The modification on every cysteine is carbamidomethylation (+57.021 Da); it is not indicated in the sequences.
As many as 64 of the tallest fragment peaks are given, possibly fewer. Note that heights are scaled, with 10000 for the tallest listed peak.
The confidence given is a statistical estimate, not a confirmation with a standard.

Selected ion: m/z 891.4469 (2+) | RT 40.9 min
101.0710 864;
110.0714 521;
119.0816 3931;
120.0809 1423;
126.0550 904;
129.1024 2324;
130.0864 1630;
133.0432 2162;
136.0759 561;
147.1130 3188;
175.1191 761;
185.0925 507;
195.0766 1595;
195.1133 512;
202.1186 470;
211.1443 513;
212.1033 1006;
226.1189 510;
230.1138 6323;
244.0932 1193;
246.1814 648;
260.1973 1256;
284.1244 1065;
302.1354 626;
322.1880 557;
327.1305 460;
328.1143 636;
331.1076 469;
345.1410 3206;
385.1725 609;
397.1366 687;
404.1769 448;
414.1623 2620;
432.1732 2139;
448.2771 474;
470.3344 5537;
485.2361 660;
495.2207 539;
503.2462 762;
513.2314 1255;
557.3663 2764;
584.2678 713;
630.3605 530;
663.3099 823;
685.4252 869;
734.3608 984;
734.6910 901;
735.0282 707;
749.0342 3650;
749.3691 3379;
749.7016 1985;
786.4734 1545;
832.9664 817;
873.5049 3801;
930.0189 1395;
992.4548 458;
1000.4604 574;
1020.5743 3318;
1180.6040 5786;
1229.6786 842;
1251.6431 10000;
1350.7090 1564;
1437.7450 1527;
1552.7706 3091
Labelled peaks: y1 +K (147.1130), y2 +L (260.1973), y4 +PL (470.3344), y5 +S (557.3663), y6 +Q (685.4252), y7 +T (786.4734), y8 +S (873.5049), y9 +F (1020.5743), y10 +C (1180.6040), y11 +A (1251.6431), y12 +V (1350.7090), y13 +S (1437.7450), y14 +D (1552.7706), b2 +TQ (230.1138), b3 +D (345.1410), b4 +S (432.1732), y1-H2O (129.1024), y1-NH3 (130.0864), b2-H2O (212.1033), b3-H2O (327.1305), b3-NH3 (328.1143), b4-H2O (414.1623), b5-H2O (513.2314), b6-H2O (584.2678), a2 (202.1186), a4 (404.1769), int(SP) (185.0925), int(PL) (211.1443), int(QD) (244.0932), int(DSV-H2O) (284.1244), int(DSV) (302.1354), immonium Q (101.0710), immonium F (120.0809), immonium C(cam) (133.0432)
Candidates:
* TQDSVACFSTQSPLLK, probability 90%
Modified residues: only the fixed ones
Calculated monoisotopic mass: 1780.8666 Da
Intensity explained: 70%
Backbone bonds with an ion: 13 of 15
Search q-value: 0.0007
Organism: Mus musculus
Termini: one end was not made by the enzyme

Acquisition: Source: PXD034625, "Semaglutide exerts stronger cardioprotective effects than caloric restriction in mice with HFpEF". Organism of origin: Mus musculus. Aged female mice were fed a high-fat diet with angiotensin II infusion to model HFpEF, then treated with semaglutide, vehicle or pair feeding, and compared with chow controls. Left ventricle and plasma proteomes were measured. Experimental condition: material: blood plasma. Protease used: trypsin. The fragmentation method was HCD.